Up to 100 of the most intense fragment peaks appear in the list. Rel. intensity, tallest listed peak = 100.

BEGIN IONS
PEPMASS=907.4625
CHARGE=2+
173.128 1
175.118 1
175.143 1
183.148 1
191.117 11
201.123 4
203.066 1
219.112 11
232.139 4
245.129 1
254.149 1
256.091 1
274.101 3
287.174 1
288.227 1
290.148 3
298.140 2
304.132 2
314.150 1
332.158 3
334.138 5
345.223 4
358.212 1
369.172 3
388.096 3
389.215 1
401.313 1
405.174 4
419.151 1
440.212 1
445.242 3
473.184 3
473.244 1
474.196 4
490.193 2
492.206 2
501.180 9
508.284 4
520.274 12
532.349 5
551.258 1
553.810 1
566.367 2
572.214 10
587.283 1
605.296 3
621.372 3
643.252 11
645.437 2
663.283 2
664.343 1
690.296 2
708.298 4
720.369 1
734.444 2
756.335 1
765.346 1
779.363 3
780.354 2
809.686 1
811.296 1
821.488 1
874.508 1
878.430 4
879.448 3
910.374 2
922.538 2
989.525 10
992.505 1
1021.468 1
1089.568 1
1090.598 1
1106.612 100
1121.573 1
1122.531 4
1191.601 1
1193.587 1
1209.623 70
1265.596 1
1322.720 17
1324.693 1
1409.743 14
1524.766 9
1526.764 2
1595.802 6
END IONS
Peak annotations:
y1 175.118
y2 232.139
y3 345.223
y4 508.284
y5 621.372
y6 734.444
y7 821.488
y8 922.538
y10 1106.612
y10^2 553.810
y11 1209.623
y12 1322.720
y13 1409.743
y14 1524.766
y15 1595.802
b2 219.112
b3 290.148
b4 405.174
b5 492.206
b6 605.296
b7 708.298
y11-18 1191.601
b5-18 474.196
b6-18 587.283
b7-18 690.296
a2 191.117
internal-SL-28 173.128
internal-SL 201.123
internal-DS 203.066
internal-ADS-18 256.091
internal-ADS 274.101
internal-SLC 304.132
internal-LCP 314.150
internal-FAD 334.138
Candidate: AFADSLCPSTSLLYLGR
Assignment confidence: 0.99
Alternative assignments: none close
PTMs: none
Elemental formula: C81H128N20O25S
Monoisotopic mass: 1812.9080 Da
Mass error: +1.3 ppm
Share of listed intensity explained: 69%
Bonds covered: 14 of 16
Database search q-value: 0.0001
Source protein: Serine/threonine-protein kinase/endoribonuclease IRE1 (ERN1, O75460)
Location: 142-158
Species: Homo sapiens
Observed mass: 1812.910 Da
Stretches of unproven order: A1-F2, P8-S9

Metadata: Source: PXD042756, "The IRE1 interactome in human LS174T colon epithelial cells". This one is from Homo sapiens. Experimental condition: strain: LS174T; material: colon epithelial cell line. Proteolysis was carried out with trypsin. Source instrument: Q Exactive. The peak lists were processed by MaxQuant, which moves fragments of known charge to their 1+ m/z.